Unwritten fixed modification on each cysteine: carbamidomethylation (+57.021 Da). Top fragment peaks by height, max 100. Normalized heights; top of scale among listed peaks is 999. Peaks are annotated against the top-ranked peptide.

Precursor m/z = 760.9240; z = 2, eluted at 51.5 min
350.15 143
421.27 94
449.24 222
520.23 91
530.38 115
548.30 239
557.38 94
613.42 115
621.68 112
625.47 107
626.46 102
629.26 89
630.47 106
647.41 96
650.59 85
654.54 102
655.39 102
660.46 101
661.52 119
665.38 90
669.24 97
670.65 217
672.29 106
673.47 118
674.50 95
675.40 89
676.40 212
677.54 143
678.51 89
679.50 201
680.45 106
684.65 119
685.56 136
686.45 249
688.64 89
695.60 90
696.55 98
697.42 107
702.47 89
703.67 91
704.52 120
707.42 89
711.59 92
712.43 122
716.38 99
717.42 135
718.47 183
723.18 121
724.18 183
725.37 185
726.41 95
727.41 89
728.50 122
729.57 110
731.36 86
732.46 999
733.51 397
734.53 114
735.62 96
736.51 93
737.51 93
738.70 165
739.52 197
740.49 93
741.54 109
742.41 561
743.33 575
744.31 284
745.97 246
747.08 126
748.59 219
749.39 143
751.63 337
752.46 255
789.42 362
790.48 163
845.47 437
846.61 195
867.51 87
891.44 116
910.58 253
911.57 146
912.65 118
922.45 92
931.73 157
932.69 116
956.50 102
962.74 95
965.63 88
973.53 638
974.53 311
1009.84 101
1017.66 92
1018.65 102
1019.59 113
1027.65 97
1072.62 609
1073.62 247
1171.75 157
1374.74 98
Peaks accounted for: 732.46 [y6] | 845.47 [y7 +L] | 973.53 [y8 +Q] | 1072.62 [y9 +V] | 1171.75 [y10 +V] | 350.15 [b3 +YGE] | 449.24 [b4 +V] | 548.30 [b5 +V] | 676.40 [b6 +Q] | 789.42 [b7 +L] | 1374.74 [b12] | 421.27 [a4] | 751.63 [prec-H2O(2+)] | 733.51 [y6 iso1] | 790.48 [b7 iso1] | 846.61 [y7 iso1] | 974.53 [y8 iso1] | 1073.62 [y9 iso1]
Sequence: YGEVVQLPLEFVK
Probability correct: 0.99
Formula: C73H113N15O20
Monoisotopic mass: 1519.8286 Da
Bonds covered: 6 of 12
Measured neutral mass: 1519.833 Da
Specificity: one end was not made by the enzyme

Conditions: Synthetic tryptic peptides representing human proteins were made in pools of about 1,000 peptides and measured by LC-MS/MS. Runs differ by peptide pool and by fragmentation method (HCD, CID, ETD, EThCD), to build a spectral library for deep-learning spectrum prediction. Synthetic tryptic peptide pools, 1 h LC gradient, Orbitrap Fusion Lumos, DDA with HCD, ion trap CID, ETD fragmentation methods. The sample: run type: standard; material: synthetic tryptic peptide pool. Fragmentation = CID. Fragments were measured at unit resolution, so match them within 0.5 m/z. The peptides are synthetic standards.